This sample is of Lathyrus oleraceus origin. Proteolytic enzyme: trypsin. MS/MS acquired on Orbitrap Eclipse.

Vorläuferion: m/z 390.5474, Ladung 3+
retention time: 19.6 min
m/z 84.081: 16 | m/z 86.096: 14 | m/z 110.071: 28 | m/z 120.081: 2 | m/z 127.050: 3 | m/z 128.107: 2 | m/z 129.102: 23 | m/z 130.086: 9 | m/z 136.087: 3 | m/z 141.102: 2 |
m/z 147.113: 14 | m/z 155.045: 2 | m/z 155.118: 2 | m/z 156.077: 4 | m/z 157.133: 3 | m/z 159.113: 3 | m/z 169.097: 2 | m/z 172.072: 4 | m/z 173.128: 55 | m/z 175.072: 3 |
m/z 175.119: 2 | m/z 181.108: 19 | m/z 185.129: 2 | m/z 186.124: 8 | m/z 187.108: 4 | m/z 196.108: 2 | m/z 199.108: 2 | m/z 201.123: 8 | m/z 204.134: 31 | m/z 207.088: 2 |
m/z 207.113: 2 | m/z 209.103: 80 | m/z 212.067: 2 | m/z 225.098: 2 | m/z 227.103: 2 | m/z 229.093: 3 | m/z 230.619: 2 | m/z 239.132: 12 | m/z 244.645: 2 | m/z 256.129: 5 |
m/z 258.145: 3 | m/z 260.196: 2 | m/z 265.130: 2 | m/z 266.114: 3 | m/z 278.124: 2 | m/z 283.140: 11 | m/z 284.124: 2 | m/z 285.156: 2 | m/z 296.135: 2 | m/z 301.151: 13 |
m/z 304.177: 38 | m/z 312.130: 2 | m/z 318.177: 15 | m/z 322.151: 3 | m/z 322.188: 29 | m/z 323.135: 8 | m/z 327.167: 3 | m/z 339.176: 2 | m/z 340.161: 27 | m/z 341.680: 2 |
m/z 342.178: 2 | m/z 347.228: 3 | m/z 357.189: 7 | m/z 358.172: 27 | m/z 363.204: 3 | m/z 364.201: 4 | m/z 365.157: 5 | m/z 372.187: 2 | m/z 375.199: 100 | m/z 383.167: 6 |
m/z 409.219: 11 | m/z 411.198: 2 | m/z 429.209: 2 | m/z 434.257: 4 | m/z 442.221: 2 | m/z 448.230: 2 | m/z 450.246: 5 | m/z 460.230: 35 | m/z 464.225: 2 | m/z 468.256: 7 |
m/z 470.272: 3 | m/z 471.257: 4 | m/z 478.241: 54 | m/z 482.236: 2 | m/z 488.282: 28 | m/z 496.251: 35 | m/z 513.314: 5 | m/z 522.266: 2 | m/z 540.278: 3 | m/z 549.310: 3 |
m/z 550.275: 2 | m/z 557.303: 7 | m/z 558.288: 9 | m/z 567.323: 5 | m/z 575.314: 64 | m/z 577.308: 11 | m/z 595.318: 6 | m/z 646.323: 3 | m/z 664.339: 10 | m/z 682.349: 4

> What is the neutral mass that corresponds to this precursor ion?
Subtract 1.00728 from the m/z and multiply the result by 3: 1168.620 Da.

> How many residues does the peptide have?
12 amino acid residues.

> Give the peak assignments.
{"147.113": "y1 +K", "204.134": "y2 +G", "318.177": "y3 +N", "375.199": "y4 +G", "488.282": "y5 +I", "244.645": "y5^2", "575.314": "y6 +S", "209.103": "b2 +HA", "322.188": "b3 +L", "409.219": "b4 +S", "496.251": "b5 +S", "595.318": "b6 +V", "682.349": "b7 +S", "341.680": "b7^2", "129.102": "y1-H2O", "130.086": "y1-NH3", "186.124": "y2-H2O", "187.108": "y2-NH3", "301.151": "y3-NH3", "357.189": "y4-H2O", "358.172": "y4-NH3", "471.257": "y5-NH3", "557.303": "y6-H2O", "558.288": "y6-NH3", "304.177": "b3-H2O", "196.108": "b4-H2O^2", "478.241": "b5-H2O", "577.308": "b6-H2O", "664.339": "b7-H2O", "181.108": "a2", "468.256": "a5", "567.323": "a6", "157.133": "int(AL-CO)", "172.072": "int(GN)", "173.128": "int(LS-CO)", "175.072": "int(SS)", "185.129": "int(AL)", "201.123": "int(LS)", "229.093": "int(GNG)", "258.145": "int(SIG)", "285.156": "int(IGN)", "342.178": "int(IGNG)", "372.187": "int(SIGN)", "84.081": "immonium K-NH3", "86.096": "immonium L/I", "110.071": "immonium H"}

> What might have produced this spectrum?
HALSSVSIGNGK
ID confidence: very strong

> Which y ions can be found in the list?
y1, y2, y3, y4, y5 and y6.

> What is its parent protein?
PsbP C-terminal domain-containing protein (KIW84_035609, A0A9D4Y203, Pisum sativum), residues 196 to 207.